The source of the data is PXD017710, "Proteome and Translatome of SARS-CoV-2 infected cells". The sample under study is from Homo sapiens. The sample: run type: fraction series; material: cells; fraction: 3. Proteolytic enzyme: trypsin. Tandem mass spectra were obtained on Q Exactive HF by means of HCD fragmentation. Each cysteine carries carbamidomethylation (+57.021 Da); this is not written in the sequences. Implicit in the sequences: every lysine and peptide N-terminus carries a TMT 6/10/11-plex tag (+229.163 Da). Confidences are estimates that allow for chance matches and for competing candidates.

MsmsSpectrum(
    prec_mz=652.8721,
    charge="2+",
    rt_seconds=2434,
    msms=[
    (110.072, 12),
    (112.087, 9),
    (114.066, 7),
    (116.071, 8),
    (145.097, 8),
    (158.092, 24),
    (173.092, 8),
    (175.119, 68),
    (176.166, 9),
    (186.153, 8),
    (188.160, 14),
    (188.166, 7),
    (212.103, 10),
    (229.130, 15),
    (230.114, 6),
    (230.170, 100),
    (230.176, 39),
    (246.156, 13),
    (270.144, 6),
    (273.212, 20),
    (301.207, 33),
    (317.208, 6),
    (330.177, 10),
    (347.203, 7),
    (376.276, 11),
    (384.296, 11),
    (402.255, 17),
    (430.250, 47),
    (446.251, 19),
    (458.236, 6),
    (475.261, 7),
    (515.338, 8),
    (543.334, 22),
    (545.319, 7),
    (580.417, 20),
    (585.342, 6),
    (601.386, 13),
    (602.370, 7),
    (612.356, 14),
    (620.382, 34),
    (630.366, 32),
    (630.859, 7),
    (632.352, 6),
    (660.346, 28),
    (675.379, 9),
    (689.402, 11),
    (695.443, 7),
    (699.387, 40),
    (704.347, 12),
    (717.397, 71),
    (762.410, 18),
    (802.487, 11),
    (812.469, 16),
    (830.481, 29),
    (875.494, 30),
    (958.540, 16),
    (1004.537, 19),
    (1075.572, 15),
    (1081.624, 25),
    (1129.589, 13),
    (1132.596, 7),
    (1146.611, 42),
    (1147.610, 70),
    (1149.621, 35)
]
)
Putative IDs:
1. AELSSLQTAR - 99%
Mods: only the fixed ones
Explained intensity: 60%
Bond coverage: 9 of 9
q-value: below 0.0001
Protein: Myosin-14 (MYH14, Q7Z406)
Protein positions: 1255-1264
Protein's organism: Homo sapiens
Order not shown by the fragments: none
Identified fragments:
* 175.119 = y1
* 246.156 = y2
* 347.203 = y3
* 475.261 = y4
* 675.379 = y6
* 762.410 = y7
* 875.494 = y8
* 1004.537 = y9
* 301.207 = b1
* 430.250 = b2
* 543.334 = b3
* 630.366 = b4
* 717.397 = b5
* 830.481 = b6
* 958.540 = b7
* 158.092 = y1-NH3
* 229.130 = y2-NH3
* 330.177 = y3-NH3
* 458.236 = y4-NH3
* 612.356 = b4-H2O
* 699.387 = b5-H2O
* 812.469 = b6-H2O
* 273.212 = a1
* 402.255 = a2
* 515.338 = a3
* 602.370 = a4
* 689.402 = a5
* 802.487 = a6
* 145.097 = int TA-CO
* 173.092 = int TA
* 212.103 = int QT-H2O
* 230.114 = int QT
* 112.087 = imm R-NH3
* 230.170 = tag ion